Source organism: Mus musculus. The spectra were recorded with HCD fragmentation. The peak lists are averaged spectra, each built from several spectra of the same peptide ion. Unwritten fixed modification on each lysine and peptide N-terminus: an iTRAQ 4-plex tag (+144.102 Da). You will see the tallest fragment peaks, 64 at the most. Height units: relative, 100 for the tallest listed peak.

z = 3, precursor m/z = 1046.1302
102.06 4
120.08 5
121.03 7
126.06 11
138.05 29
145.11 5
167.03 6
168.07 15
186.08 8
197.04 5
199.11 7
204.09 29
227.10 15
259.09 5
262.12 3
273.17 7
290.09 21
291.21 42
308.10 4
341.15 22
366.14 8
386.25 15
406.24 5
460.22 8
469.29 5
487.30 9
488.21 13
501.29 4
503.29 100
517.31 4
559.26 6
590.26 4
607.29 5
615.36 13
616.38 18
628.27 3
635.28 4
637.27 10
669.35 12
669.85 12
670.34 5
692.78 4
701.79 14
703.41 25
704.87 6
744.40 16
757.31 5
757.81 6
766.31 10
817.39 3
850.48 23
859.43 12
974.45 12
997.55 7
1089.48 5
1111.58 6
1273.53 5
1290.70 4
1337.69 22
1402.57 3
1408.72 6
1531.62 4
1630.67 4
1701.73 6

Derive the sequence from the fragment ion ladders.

The precursor at m/z 1046.1302, charge 3+, has a neutral mass of 3135.369 Da.

From a start of water plus a proton (19.018), the y ions read from the C-terminal end:
y1 291.21: +272.19 = K(+144.10)
y2 406.24: +115.03 = D
y3 503.29: +97.05 = P
y4 616.38: +113.09 = L/I
y5 703.41: +87.03 = S
y6 850.48: +147.07 = F
y7 997.55: +147.07 = F
y8 1111.58: +114.03 = N
y10 1337.69: +226.11 = a gap that may be E + P (this step gives no order)
y11 1408.72: +71.03 = A
Intact peptide (MH+) less the final y ion: 1727.66 = residues not identified by this step

b series, read from the N-terminus, beginning at a proton (1.007):
b1 273.17: +272.16 = Q with the terminal +144.10
b2 386.25: +113.08 = L/I
b3 487.30: +101.05 = T
b4 615.36: +128.06 = Q
b5 744.40: +129.04 = E
b6 859.43: +115.03 = D
b7 974.45: +115.02 = D
b8 1089.48: +115.03 = D

Between the cleavages of b 1089.48 and y 1408.72, by the precursor mass: 639.18 = residues not identified by this step

Partial sequence: QLTQEDDD[639.18]A[226.11]NFFSLPDK. Leu and Ile weigh the same, so both are written L.

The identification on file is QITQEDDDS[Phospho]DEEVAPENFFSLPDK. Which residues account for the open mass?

S[Phospho]DEEV accounts for the 639.18 gap (calc. 639.179).
PE accounts for the 226.11 gap (calc. 226.095).
Calculated mass 3135.369 Da; observed 3135.369 Da.

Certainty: 99%
Explained peaks: 102.06 = immonium E, 120.08 = immonium F, 145.11 = cleaved tag, 199.11 = internal-PE-CO, 227.10 = internal-PE, 259.09 = internal-EE, 262.12 = internal-NF, 273.17 = b1+, 291.21 = y1+, 341.15 = internal-PEN, 386.25 = b2+, 406.24 = y2+, 469.29 = b3-H2O+, 487.30 = b3+, 488.21 = internal-PENF, 503.29 = y3+, 615.36 = b4+, 616.38 = y4+, 635.28 = internal-PENFF, 669.35 = y10++, 669.85 = y10++ M+1, 670.34 = y10++ M+2, 703.41 = y5+, 704.87 = y11++, 744.40 = b5+, 850.48 = y6+, 859.43 = b6+, 974.45 = b7+, 997.55 = y7+, 1089.48 = b8+, 1111.58 = y8+, 1273.53 = b10-H3PO4+, 1337.69 = y10+, 1402.57 = b11-H3PO4+, 1408.72 = y11+, 1531.62 = b12-H3PO4+, 1701.73 = b14-H3PO4+